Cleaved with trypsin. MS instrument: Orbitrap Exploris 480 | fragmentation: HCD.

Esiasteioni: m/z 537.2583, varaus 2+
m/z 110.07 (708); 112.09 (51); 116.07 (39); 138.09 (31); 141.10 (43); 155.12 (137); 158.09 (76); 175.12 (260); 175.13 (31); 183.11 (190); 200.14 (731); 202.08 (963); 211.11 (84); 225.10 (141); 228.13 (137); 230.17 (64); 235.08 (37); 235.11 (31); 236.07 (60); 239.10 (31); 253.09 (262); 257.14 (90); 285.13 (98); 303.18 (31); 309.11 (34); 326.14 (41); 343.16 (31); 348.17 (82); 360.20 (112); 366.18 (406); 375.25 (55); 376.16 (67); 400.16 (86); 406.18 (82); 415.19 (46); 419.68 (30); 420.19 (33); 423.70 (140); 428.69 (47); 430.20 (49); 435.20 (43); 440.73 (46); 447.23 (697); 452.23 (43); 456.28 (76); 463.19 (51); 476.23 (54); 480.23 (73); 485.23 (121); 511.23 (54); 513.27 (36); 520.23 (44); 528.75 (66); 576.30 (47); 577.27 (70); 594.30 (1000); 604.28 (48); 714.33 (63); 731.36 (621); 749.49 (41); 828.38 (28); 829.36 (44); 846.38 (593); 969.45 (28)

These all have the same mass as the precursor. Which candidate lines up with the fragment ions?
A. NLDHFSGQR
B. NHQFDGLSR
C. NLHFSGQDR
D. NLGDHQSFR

Answer: A, NLDHFSGQR.

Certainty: 99%
What each peak is: y1 +R 175.12 | y2 +Q 303.18 | y3 +G 360.20 | y4 +S 447.23 | y5 +F 594.30 | y6 +H 731.36 | y6^2 366.18 | y7 +D 846.38 | y7^2 423.70 | b2 +NL 228.13 | b3 +D 343.16 | y1-NH3 158.09 | y4-NH3 430.20 | y5-NH3 577.27 | y7-H2O 828.38 | y7-NH3 829.36 | y7-NH3^2 415.19 | b2-NH3 211.11 | b4-NH3 463.19 | a2 200.14 | precursor-NH3^2 528.75 | int. DH-CO 225.10 | int. FS 235.11 | int. DH 253.09 | int. HF-CO 257.14 | int. HF 285.13 | int. DHF 400.16 | int. FSGQ 420.19 | immonium H 110.07 | immonium R-NH3 112.09